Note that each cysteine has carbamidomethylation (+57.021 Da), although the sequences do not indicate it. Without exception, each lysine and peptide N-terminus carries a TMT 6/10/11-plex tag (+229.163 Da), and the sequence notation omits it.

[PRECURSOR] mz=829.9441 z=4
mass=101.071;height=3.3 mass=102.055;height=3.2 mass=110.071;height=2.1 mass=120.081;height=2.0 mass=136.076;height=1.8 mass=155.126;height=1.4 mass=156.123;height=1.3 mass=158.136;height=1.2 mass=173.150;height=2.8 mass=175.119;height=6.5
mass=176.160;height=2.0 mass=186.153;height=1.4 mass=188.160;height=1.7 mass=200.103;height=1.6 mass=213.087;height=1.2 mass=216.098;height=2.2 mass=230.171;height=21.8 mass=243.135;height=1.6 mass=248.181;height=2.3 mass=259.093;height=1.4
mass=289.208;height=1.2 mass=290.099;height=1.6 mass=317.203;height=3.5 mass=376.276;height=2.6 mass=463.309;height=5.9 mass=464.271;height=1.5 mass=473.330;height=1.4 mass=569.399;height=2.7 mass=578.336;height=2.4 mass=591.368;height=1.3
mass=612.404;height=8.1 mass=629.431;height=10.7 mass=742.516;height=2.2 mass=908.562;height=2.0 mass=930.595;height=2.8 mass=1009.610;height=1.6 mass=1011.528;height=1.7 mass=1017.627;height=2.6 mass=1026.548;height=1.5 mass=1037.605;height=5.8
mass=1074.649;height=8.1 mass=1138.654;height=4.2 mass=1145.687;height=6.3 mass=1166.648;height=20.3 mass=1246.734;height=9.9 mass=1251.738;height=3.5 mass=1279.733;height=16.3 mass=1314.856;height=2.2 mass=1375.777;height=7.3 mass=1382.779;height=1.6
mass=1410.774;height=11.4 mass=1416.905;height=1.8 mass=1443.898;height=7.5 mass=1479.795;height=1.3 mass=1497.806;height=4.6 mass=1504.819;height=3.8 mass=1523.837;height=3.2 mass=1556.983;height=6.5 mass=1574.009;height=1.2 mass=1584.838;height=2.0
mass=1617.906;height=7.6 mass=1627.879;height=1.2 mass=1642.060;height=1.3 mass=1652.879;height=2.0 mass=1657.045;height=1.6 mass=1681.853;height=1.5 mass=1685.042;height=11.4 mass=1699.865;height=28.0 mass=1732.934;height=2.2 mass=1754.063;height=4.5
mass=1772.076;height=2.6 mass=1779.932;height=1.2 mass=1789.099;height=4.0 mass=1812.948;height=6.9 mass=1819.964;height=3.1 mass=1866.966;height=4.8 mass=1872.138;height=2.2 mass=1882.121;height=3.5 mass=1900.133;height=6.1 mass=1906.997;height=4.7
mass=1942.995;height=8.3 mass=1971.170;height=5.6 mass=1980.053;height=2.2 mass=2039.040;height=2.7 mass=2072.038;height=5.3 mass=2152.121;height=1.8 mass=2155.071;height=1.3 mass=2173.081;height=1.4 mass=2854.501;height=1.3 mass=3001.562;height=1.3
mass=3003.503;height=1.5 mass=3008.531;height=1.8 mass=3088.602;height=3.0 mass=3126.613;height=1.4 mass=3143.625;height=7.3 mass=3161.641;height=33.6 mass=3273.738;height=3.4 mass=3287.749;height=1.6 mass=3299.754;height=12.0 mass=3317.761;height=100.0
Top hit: SFSKEELMSSDLEETAGSTSIPKR (0.99)
PTMs: only the fixed ones
Molecular formula: C134[13C]12H241N32[15N]3O49S
Theoretical neutral mass: 3315.7477 Da
Precursor error: -0.1 ppm
Matched intensity: 43%
Bonds covered: 20 of 23
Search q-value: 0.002
Source protein: Nucleolar protein 56 (NOP56, O00567)
Taxon: Homo sapiens
Annotation: 102.055 = imm. E, 120.081 = imm. F, 175.119 = y1, 216.098 = int AGS, 230.171 = intact tag, 289.208 = a1, 290.099 = int SSD, 317.203 = b1, 464.271 = b2, 612.404 = y3-NH3, 629.431 = y3, 742.516 = y4, 908.562 = b4, 930.595 = y6, 1009.610 = a5, 1017.627 = y7, 1037.605 = b5, 1074.649 = y8, 1138.654 = a6, 1145.687 = y9, 1166.648 = b6, 1246.734 = y10, 1251.738 = a7, 1279.733 = b7, 1375.777 = y11, 1382.779 = a8, 1410.774 = b8, 1479.795 = b9-H2O, 1497.806 = b9, 1504.819 = y12, 1584.838 = b10, 1617.906 = y13, 1681.853 = b11-H2O, 1699.865 = b11, 1732.934 = y14, 1812.948 = b12, 1819.964 = y15, 1906.997 = y16, 2155.071 = b15-NH3

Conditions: Sample from Homo sapiens. Experimental condition: strain: iPSC line with NKX2-1 GFP and SFTPC tdTomato reporters; material: iPSC-derived alveolar epithelial type 2 cells; genotype: doxycycline-inducible KRAS G12D in AAVS1; extract: whole proteome; tmt mix: doxycycline vs vehicle. The peptides come from proteins digested with trypsin. Data acquired on Q Exactive HF-X. Fragment peaks have been charge-reduced to 1+ wherever their charge could be determined.